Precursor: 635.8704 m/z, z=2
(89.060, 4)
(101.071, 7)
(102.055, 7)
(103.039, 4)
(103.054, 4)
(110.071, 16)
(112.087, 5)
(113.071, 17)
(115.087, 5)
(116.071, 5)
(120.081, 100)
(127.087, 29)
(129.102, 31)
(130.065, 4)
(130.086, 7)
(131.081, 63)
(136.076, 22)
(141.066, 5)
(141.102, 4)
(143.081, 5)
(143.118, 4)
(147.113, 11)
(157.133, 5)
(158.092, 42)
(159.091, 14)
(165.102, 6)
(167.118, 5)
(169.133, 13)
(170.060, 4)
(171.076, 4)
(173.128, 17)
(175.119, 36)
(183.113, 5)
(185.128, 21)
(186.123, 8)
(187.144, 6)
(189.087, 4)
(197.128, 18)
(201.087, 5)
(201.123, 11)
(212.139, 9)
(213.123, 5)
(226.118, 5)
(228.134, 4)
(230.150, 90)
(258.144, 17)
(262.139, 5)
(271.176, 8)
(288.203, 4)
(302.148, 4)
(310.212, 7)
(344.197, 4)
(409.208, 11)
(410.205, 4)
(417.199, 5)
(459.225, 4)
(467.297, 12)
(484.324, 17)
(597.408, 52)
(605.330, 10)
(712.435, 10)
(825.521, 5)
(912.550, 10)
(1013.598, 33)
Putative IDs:
  [Carbamidomethyl]-TVTSLDLPVLR 70%
Observed mass: 1269.726 Da
Fragment matches: 112.087 -> imm R-NH3 | 131.081 -> a1 | 158.092 -> y1-NH3 | 169.133 -> internal PV-CO | 171.076 -> internal TS-H2O | 173.128 -> internal VT-CO | 175.119 -> y1 | 183.113 -> internal VT-H2O | 189.087 -> internal TS | 197.128 -> internal PV | 201.123 -> internal VT | 230.150 -> a2 | 258.144 -> b2 | 271.176 -> y2-NH3 | 288.203 -> y2 | 310.212 -> internal LPV | 417.199 -> internal TSLD | 467.297 -> y4-NH3 | 484.324 -> y4 | 597.408 -> y5 | 712.435 -> y6 | 825.521 -> y7 | 912.550 -> y8 | 1013.598 -> y9

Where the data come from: enzyme=trypsin. Frag. method: HCD.